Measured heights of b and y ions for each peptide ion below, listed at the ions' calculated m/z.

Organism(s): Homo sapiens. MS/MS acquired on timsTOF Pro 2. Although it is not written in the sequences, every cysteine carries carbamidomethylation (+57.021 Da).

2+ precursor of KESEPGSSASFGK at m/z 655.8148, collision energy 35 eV
474.219 ... 79 = b4
509.272 ... 61 = y5
571.272 ... 29 = b5
802.358 ... 26 = b8
837.410 ... 100 = y9
873.395 ... 33 = b9
1053.485 ... 62 = y11
1164.517 ... 49 = b12
1182.527 ... 95 = y12

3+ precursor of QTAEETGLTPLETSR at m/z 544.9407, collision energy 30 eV
402.217 ... 72 = y7++
458.759 ... 65 = y8++
717.305 ... 99 = b7
752.878 ... 46 = y14++
803.426 ... 100 = y7
830.389 ... 42 = b8
916.510 ... 12 = y8
1028.490 ... 37 = b10

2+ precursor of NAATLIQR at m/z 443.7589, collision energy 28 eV
257.124 ... 33 = b3
303.178 ... 35 = y2
416.262 ... 28 = y3
529.346 ... 14 = y4
630.393 ... 46 = y5
701.430 ... 100 = y6
772.468 ... 24 = y7

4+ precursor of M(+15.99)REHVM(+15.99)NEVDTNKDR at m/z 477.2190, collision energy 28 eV
290.146 ... 36 = y2
408.678 ... 63 = b6++
418.241 ... 53 = y3
433.186 ... 45 = b3
465.700 ... 100 = b7++
530.221 ... 49 = b8++
532.284 ... 31 = y4
570.245 ... 38 = b4
633.331 ... 40 = y5
637.269 ... 43 = b10++
748.358 ... 82 = y6
847.427 ... 25 = y7

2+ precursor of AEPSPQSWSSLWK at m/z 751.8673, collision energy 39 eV
333.192 ... 37 = y2
385.172 ... 80 = b4
446.276 ... 37 = y3
533.308 ... 59 = y4
620.340 ... 51 = y5
697.315 ... 43 = b7
806.420 ... 42 = y6
893.452 ... 52 = y7
1021.510 ... 61 = y8
1118.563 ... 100 = y9
1205.595 ... 35 = y10
1302.648 ... 14 = y11